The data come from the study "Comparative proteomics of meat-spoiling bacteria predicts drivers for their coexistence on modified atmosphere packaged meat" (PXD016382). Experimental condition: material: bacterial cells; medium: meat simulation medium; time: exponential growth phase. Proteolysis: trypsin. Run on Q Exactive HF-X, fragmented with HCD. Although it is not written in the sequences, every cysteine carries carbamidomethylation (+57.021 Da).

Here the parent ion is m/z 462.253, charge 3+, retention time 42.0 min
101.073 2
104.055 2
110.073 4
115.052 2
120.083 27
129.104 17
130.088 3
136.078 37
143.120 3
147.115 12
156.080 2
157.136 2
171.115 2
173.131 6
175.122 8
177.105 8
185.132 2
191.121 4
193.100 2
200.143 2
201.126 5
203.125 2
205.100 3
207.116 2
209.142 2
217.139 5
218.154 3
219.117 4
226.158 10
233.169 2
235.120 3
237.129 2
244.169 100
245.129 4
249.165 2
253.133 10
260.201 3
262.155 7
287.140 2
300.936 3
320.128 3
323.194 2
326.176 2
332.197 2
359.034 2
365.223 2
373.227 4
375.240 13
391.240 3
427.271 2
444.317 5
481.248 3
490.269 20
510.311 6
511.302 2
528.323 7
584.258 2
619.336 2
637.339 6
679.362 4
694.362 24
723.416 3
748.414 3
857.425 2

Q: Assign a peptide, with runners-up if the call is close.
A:
1. KLGQTYGFDISR - almost certain, 99%

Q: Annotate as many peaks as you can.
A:
175.122 y1
262.155 y2
375.240 y3
490.269 y4
637.339 y5
694.362 y6
857.425 y7
427.271 b4
528.323 b5
748.414 b7
245.129 y2-NH3
510.311 b5-H2O
287.140 GQT internal
320.128 GFD internal
101.073 imm Q
120.083 imm F
136.078 imm Y

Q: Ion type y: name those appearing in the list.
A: y1, y2, y3, y4, y5, y6 and y7.

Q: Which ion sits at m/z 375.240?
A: m/z 375.240 represents y3, namely the last 3 residues (ISR), charge 1+.

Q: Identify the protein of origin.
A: Formate acetyltransferase (pflB, A0A2X0QM41, Brochothrix thermosphacta), residues 237 to 248 (shared; other genes: 1).

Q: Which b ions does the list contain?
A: b4, b5 and b7.